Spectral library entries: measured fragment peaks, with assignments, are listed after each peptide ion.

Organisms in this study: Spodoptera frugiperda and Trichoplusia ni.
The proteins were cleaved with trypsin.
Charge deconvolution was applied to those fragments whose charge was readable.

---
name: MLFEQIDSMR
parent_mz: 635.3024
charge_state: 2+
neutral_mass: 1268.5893
ions:
  - [110.072, 14]
  - [120.081, 56, "immonium F"]
  - [129.102, 26]
  - [130.086, 7]
  - [136.076, 30]
  - [147.113, 15]
  - [159.077, 7]
  - [159.113, 70]
  - [169.133, 22]
  - [172.115, 29]
  - [175.119, 18, "y1"]
  - [183.149, 42]
  - [187.072, 9]
  - [187.108, 21]
  - [197.128, 16]
  - [211.144, 18]
  - [215.139, 20]
  - [217.137, 95, "a2"]
  - [244.166, 13]
  - [245.131, 31, "b2"]
  - [249.123, 14]
  - [277.118, 14]
  - [284.124, 14]
  - [284.160, 8]
  - [294.181, 9]
  - [312.191, 7]
  - [341.218, 47]
  - [393.194, 39, "y3"]
  - [508.218, 19, "y4"]
  - [621.302, 21, "y5"]
  - [732.336, 9, "y6-NH3"]
  - [749.359, 34, "y6"]
  - [773.439, 37]
  - [776.408, 27]
  - [838.407, 8]
  - [873.461, 100]
  - [878.401, 36, "y7"]
  - [969.562, 16]
  - [1025.471, 61, "y8"]
  - [1138.559, 9, "y9"]
Confidence: high

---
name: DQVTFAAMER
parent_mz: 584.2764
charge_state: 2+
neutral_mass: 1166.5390
ions:
  - [110.072, 66]
  - [120.081, 36, "immonium F"]
  - [129.103, 40]
  - [133.061, 51]
  - [136.076, 20]
  - [147.113, 17]
  - [169.134, 24]
  - [175.119, 61, "y1"]
  - [183.056, 44]
  - [185.092, 23]
  - [187.144, 25]
  - [189.070, 13]
  - [199.181, 45]
  - [201.124, 16]
  - [213.087, 15]
  - [215.139, 35]
  - [226.082, 13, "b2-H2O"]
  - [227.066, 19, "b2-NH3"]
  - [227.175, 28]
  - [242.150, 13]
  - [244.093, 100, "b2"]
  - [268.144, 13]
  - [474.304, 51]
  - [506.237, 16, "y4"]
  - [577.276, 28, "y5"]
  - [611.363, 36]
  - [712.325, 21]
  - [722.395, 17]
  - [724.344, 36, "y6"]
  - [731.422, 16]
  - [801.373, 13]
  - [825.392, 78, "y7"]
  - [924.461, 48, "y8"]
  - [975.489, 21]
  - [1013.453, 26]
  - [1142.493, 15]
  - [1271.563, 23]
  - [1368.616, 20]
  - [1540.770, 17]
  - [1655.801, 33]
Confidence: high

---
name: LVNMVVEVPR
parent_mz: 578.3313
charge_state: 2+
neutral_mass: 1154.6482
ions:
  - [110.072, 33]
  - [120.081, 54]
  - [129.102, 24]
  - [130.087, 12]
  - [136.076, 16]
  - [147.113, 17]
  - [157.134, 10]
  - [170.092, 19]
  - [173.129, 7]
  - [175.119, 27, "y1"]
  - [183.113, 6]
  - [185.165, 100, "a2"]
  - [201.123, 10, "internal VE-CO"]
  - [213.160, 40, "b2"]
  - [214.119, 12, "internal VN"]
  - [218.096, 19, "internal NM-CO"]
  - [229.118, 10, "internal VE"]
  - [231.115, 6, "internal MV"]
  - [234.145, 7]
  - [246.091, 21, "internal NM"]
  - [249.123, 12]
  - [255.146, 33, "y2-NH3"]
  - [263.139, 8]
  - [272.172, 31, "y2"]
  - [277.118, 7]
  - [327.203, 48, "b3"]
  - [328.132, 6]
  - [328.187, 6, "internal VVE"]
  - [345.159, 26, "internal VNM"]
  - [371.240, 34, "y3"]
  - [373.227, 8]
  - [382.246, 8]
  - [500.283, 24, "y4"]
  - [572.292, 6]
  - [573.274, 6]
  - [599.351, 89, "y5"]
  - [698.420, 69, "y6"]
  - [829.460, 32, "y7"]
  - [926.475, 10, "y8-NH3"]
  - [943.502, 91, "y8"]
Confidence: high